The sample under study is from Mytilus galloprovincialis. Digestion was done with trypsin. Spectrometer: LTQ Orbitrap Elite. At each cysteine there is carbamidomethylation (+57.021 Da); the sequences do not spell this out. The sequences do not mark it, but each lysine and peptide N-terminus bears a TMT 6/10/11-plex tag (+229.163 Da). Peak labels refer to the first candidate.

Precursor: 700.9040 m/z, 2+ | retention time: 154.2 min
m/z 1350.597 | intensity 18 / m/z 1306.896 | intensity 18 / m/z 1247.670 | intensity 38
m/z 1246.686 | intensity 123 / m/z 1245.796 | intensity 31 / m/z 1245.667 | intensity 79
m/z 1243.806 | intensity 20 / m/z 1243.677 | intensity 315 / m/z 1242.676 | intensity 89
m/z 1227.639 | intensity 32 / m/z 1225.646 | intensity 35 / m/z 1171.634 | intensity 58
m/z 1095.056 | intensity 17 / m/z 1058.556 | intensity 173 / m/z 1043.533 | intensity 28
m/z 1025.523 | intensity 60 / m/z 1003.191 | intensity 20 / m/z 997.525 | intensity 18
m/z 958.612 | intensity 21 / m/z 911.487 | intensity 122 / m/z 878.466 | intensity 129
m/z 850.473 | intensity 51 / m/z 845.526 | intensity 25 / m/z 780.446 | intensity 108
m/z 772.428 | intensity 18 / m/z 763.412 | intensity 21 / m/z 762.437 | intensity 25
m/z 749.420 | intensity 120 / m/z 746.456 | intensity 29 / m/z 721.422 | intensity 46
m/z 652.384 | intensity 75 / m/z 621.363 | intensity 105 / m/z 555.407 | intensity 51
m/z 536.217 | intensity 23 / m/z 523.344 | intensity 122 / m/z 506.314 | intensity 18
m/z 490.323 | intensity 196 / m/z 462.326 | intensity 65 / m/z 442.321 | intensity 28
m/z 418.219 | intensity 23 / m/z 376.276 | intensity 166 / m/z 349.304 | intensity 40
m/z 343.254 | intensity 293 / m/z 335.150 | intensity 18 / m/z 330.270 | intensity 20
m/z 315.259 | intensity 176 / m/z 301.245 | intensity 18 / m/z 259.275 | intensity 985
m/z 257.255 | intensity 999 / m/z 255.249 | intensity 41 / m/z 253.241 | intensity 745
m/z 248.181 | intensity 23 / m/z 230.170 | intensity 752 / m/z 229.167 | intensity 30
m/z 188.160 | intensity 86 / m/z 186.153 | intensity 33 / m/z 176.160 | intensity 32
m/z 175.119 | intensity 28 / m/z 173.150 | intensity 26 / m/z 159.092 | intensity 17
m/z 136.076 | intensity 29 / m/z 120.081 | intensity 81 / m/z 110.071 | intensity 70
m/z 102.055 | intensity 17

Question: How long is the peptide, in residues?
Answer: 7 residues in total.

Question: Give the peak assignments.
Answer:
y1 376.28
y2 523.34
y3 652.38
y4 780.45
y5 911.49
y6 1058.56
b1 343.25
b2 490.32
b3 621.36
b4 749.42
b5 878.47
y2-NH3 506.31
y4-H2O 762.44
y4-NH3 763.41
a1 315.26
a2 462.33
a4 721.42
a5 850.47
int FMQE 536.22
imm E 102.06
imm F 120.08
cleaved tag 230.17

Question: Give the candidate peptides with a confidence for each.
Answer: LFMQEFK
Est. probability: 99%
Other contenders: -